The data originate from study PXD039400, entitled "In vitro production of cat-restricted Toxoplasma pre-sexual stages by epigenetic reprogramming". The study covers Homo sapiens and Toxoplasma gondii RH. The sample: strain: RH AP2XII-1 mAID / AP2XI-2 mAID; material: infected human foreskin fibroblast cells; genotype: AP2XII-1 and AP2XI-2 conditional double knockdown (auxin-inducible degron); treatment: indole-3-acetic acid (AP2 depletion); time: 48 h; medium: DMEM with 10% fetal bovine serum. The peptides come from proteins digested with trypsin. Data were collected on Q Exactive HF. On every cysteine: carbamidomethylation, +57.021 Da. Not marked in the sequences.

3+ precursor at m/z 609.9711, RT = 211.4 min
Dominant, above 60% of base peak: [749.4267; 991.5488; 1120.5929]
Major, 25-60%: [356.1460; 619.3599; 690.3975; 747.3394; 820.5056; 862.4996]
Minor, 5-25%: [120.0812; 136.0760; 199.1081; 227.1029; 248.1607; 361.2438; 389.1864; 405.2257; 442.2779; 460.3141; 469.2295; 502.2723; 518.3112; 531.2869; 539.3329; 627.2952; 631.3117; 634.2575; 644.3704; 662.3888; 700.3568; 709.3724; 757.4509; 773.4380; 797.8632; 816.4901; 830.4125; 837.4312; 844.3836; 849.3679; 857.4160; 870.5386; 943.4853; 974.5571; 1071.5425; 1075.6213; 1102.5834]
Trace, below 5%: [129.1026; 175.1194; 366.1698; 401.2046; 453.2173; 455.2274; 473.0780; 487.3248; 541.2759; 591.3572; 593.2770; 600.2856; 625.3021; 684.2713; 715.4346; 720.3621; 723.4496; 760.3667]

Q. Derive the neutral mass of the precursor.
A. Taking the proton mass 1.00728 off the m/z and then multiplying by 3 gives 1826.891 Da.

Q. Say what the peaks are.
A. y1 +R (175.1194), y3 +VM (405.2257), y4 +L (518.3112), y5 +T (619.3599), y6 +A (690.3975), y7 +M(ox) (837.4312), y9++ +PF (541.2759), b5 (634.2575), b6 +L (747.3394), b7 +P (844.3836), Imm-F (120.0812)

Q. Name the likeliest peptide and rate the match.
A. FFSHDLPFM(ox)ATLVMR
Match confidence: very high, 99%
Next best: none

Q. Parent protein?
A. poly(ADP-ribose) glycohydrolase (TGVEG_280380, B9QPL9, Toxoplasma gondii), residues 117 to 131; it is shared, with other genes numbering 1.

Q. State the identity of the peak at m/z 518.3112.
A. m/z 518.3112 represents y4, namely the last 4 residues (LVMR), charge 1+.

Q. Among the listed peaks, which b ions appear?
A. b5, b6 and b7.